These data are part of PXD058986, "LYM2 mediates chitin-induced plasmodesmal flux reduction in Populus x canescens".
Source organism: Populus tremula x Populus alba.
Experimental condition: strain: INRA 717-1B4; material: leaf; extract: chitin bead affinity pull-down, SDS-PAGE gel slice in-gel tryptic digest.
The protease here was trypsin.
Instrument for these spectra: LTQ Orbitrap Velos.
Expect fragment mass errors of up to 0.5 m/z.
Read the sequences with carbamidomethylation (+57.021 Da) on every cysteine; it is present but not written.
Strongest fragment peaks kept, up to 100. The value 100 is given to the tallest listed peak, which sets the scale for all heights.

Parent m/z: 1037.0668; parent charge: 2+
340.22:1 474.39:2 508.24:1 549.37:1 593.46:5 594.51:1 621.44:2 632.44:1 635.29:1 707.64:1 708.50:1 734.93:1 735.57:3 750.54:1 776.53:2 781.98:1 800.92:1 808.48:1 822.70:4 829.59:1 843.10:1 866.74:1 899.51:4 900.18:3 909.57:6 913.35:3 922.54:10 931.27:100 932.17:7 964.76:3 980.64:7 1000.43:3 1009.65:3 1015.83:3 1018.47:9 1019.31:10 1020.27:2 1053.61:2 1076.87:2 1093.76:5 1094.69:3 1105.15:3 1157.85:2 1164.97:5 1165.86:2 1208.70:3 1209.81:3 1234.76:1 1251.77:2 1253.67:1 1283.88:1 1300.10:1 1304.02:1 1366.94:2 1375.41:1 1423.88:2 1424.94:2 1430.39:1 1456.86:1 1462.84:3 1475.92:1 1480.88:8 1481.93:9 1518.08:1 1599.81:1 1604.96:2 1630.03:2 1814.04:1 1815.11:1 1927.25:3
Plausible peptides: {"VLPGLLGGSADLASSNM(ox)TLLK": "99%"}
Formula: C90H157N23O30S
Monoisotopic mass: 2072.1187 Da
Error: +0.1 ppm
Bonds covered: 11 of 20
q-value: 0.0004
Observed mass: 2072.119 Da
Order taken from the database: V1-L2, P3-L6, S9-A10, D11-A13, M17-L19
Interpreted peaks:
  931.27 y19^2
  1481.93 y15 13C
  1480.88 y15
  909.57 y8
  593.46 b6
  1164.97 b13
  822.70 y7
  1462.84 y15-H2O
  1927.25 b20
  1208.70 y11
  735.57 y6
  1424.94 a16
  1366.94 y13
  1423.88 y14
  621.44 y5
  1165.86 b13 13C
  1251.77 b14
  1814.04 b19
  594.51 b6 13C
  1815.11 b19 13C